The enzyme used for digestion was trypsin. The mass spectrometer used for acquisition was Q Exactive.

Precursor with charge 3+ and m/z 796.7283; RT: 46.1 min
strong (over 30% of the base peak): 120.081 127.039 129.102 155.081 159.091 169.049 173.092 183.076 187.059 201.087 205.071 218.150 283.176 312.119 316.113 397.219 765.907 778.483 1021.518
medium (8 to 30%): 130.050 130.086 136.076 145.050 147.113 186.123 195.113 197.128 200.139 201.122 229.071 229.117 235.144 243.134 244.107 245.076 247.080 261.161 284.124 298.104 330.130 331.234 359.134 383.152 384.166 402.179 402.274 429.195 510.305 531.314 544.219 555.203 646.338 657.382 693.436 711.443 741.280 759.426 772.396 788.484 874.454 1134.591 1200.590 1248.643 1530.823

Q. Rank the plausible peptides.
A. EAEADGWVPGKNLFDIDEAIAK [confident, 99%]

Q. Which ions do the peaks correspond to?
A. 147.11 [y1] | 218.15 [y2] | 331.23 [y3] | 402.27 [y4] | 531.31 [y5] | 646.34 [y6] | 759.43 [y7] | 874.45 [y8] | 1021.52 [y9] | 1134.59 [y10] | 1248.64 [y11] | 1530.82 [y14] | 765.91 [y14(2+)] | 201.09 [b2] | 330.13 [b3] | 129.10 [y1-H2O] | 130.09 [y1-NH3] | 200.14 [y2-H2O] | 201.12 [y2-NH3] | 183.08 [b2-H2O] | 312.12 [b3-H2O] | 383.15 [b4-H2O] | 555.20 [b6-H2O] | 741.28 [b7-H2O] | 173.09 [a2] | 155.08 [internal PG] | 186.12 [internal GK] | 197.13 [internal VP] | 229.12 [internal DI] | 244.11 [internal GW] | 245.08 [internal DE] | 261.16 [internal LF] | 283.18 [internal PGK] | 298.10 [internal EAD-H2O] | 316.11 [internal EAD] | 359.13 [internal DGW] | 397.22 [internal PGKN] | 429.20 [internal IDEA] | 510.31 [internal PGKNL] | 120.08 [immonium F] | 159.09 [immonium W]